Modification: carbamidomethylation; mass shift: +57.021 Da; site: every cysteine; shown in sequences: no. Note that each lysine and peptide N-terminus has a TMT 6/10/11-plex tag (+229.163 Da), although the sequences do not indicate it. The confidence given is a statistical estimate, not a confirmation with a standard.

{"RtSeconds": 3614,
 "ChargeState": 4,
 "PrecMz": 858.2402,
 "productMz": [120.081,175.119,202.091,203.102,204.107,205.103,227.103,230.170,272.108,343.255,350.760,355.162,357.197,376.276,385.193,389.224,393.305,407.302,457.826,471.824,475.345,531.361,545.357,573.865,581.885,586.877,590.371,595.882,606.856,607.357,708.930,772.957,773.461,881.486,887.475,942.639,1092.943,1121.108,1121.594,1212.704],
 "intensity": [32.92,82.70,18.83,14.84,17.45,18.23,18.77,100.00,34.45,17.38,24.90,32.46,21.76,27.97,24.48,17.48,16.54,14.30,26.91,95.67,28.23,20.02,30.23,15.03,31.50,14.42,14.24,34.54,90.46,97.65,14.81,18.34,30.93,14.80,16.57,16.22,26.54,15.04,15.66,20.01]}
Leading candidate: IKIEFTPEQIEEFKEAFLLFDR - 0.90
Modifications: only the fixed ones
Error: +3.3 ppm
Share of listed intensity explained: 47%
Bond coverage: 10 of 21
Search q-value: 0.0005
Protein match: Myosin light chain 3 (Myl3, P09542)
Protein positions: 51-72
Protein's organism: Mus musculus
Measured neutral mass: 3428.932 Da
Stretches of unproven order: P7-E8, I10-E15, A16-D21
Explained peaks:
  120.081 F immonium
  175.119 y1
  230.170 cleaved tag
  343.255 b1
  350.760 b2 2+
  355.162 int(PEQ)
  407.302 b3 2+
  471.824 b4 2+
  545.357 b5 2+
  586.877 b6-H2O 2+
  595.882 b6 2+
  708.930 b8 2+
  772.957 b9 2+
  773.461 b9 2+ isotope
  881.486 y7
  942.639 b4

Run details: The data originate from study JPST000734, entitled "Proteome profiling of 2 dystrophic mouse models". The sample under study is from Mus musculus. Sample details: strain: C57BL/6 background; material: tibialis anterior muscle; health: mixed: healthy and Duchenne muscular dystrophy models; time: 80 weeks of age; multiplexed genotypes: wild type, mdx, mdx52 (3 mice each); fraction: IEF fraction 48. Protein cleavage by trypsin. Fragmentation: HCD; instrument: Q Exactive.